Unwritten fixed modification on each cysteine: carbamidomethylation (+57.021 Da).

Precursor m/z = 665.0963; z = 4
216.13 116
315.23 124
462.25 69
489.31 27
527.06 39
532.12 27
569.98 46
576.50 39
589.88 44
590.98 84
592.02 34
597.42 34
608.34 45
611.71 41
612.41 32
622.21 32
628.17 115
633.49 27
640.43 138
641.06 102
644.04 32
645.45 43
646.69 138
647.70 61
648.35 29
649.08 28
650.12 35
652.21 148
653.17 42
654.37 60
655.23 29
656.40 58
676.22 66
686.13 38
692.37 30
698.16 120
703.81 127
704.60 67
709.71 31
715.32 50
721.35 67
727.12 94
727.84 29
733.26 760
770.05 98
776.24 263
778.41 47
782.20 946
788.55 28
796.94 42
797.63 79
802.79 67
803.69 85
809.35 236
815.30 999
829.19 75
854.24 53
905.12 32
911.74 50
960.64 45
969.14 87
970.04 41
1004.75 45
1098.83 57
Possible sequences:
  SQVFSTADDNQNAVTIHVLQGERK | secure, 99%
Mods: none
Formula: C112H181N35O40
Error: +13.4 ppm
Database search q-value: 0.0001
Residues whose order the peaks leave open: S1-Q2, D9-N10, A13-V14, T15-Q20, G21-K24
Fragment assignments: 216.13 = b2, 315.23 = b3, 462.25 = b4, 489.31 = y4, 590.98 = y10 2+, 640.43 = y11 2+ or y17-H2O 3+, 646.69 = y17 3+, 654.37 = b12 2+, 703.81 = y19 3+, 721.35 = b7, 733.26 = y13 2+, 782.20 = y21 3+, 796.94 = y14 2+, 911.74 = y16 2+, 969.14 = y17 2+, 1004.75 = y18 2+

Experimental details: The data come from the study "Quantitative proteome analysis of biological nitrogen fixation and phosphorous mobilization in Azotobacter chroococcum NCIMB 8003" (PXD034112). The digest was prepared with trypsin. MS/MS on Orbitrap Fusion, fragmentation by CID. Fragment masses are of low resolution, good to about 0.5 m/z.